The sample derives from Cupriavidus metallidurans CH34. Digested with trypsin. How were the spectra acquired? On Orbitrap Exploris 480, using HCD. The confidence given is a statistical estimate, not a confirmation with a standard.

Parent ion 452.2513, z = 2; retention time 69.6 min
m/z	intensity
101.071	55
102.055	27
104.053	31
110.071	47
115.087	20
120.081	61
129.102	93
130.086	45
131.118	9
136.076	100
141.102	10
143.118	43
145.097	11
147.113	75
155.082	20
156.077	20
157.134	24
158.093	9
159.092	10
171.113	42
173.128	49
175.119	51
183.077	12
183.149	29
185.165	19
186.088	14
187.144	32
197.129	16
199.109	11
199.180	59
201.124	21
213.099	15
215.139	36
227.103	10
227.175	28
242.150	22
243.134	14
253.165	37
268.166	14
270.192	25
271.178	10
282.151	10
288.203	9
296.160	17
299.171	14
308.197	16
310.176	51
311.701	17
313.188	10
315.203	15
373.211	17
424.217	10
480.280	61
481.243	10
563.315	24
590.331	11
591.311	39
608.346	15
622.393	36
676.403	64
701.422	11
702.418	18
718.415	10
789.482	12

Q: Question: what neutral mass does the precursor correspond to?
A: 902.488 Da, calculated as (m/z − 1.00728) × 2.

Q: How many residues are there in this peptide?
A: Its length is 8 residues.

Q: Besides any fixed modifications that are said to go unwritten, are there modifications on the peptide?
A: Yes: cyclisation to pyroglutamate on the N-terminus.

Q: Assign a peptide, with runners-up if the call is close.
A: [-17.0265]-QALQGLYK
Probability correct: 99%

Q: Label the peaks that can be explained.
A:
101.071  immonium Q
129.102  y1-H2O
130.086  y1-NH3
136.076  immonium Y
147.113  y1
155.082  a2
183.077  b2
268.166  a3
296.160  b3
299.171  LQG internal
310.176  y2
313.188  ALQ internal
424.217  b4
480.280  y4
481.243  b5
591.311  y5-NH3
608.346  y5